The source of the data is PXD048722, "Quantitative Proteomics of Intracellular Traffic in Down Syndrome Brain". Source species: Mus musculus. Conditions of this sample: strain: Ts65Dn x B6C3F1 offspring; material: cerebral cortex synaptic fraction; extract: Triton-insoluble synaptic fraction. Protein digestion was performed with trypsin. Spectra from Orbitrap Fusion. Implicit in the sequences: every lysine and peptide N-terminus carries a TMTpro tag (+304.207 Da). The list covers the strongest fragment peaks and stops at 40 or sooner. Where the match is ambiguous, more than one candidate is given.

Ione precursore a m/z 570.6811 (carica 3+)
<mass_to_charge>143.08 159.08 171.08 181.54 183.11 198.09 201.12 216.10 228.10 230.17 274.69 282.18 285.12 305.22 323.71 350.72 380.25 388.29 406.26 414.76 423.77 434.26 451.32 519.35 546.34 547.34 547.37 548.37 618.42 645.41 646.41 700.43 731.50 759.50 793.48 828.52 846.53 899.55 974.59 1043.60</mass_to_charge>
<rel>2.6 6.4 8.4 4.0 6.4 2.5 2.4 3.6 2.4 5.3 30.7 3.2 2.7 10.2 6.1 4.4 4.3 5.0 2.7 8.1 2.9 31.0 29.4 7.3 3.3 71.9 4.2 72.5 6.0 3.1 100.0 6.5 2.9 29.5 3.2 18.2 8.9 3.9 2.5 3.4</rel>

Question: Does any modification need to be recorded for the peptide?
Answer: No.

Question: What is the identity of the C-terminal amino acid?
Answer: Lysine, i.e. K.

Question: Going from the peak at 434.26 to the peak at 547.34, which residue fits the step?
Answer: The two peaks differ by 113.08; this matches leucine or isoleucine (L/I), residue mass 113.08.

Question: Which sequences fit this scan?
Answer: EIVLSAGSTPK
Chance of being right: 99%

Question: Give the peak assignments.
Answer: 451.32 y1 | 548.37 y2 | 274.69 y2^2 | 793.48 y5 | 434.26 b1 | 547.34 b2 | 646.41 b3 | 759.50 b4 | 846.53 b5 | 974.59 b7 | 828.52 b5-18 | 899.55 b6-18 | 1043.60 b8-18 | 406.26 a1 | 519.35 a2 | 618.42 a3 | 731.50 a4 | 159.08 int. SA | 183.11 int. LS-18 | 198.09 int. SAG-18 | 201.12 int. LS | 216.10 int. SAG | 305.22 tag ion

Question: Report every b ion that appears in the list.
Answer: b1, b2, b3, b4, b5 and b7.

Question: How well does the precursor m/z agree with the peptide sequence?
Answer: From the calculated m/z, 570.6813, an error of -0.3 ppm follows.

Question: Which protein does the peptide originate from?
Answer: Cytoplasmic dynein 1 heavy chain 1 (Dync1h1, Q9JHU4), residues 3911 to 3921.

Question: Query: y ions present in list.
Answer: y1, y2 and y5.